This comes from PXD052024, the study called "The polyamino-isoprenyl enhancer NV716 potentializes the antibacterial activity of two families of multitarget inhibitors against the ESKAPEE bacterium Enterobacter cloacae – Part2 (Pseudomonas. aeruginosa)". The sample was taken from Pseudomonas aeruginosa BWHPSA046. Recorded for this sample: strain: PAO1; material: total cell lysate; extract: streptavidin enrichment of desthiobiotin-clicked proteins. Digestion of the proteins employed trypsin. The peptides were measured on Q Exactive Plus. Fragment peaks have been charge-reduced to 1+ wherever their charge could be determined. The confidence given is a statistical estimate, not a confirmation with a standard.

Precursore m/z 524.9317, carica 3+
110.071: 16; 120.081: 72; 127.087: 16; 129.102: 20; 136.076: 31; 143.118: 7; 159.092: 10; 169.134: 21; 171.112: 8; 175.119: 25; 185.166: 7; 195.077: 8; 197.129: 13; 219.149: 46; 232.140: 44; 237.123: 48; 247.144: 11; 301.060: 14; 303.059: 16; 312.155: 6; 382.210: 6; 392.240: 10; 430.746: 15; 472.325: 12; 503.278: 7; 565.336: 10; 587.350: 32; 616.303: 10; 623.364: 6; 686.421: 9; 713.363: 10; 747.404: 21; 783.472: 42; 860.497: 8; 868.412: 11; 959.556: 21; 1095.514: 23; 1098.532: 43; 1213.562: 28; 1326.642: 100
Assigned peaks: 175.119 = y1, 232.140 = y2, 616.303 = y6, 1098.532 = y9, 1213.562 = y10, 1326.642 = y11, 713.363 = y12(2+), 247.144 = b2, 219.149 = a2, 120.081 = imm F, 136.076 = imm Y
Peptide: FVLDYYRPTADGR, probability 99%
Mods: none
Molecular formula: C72H105N19O21
Theoretical neutral mass: 1571.7732 Da
Precursor error: +0.0 ppm
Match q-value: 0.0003
Precursor neutral mass: 1571.773 Da
Order taken from the database: Y5-R7, P8-D11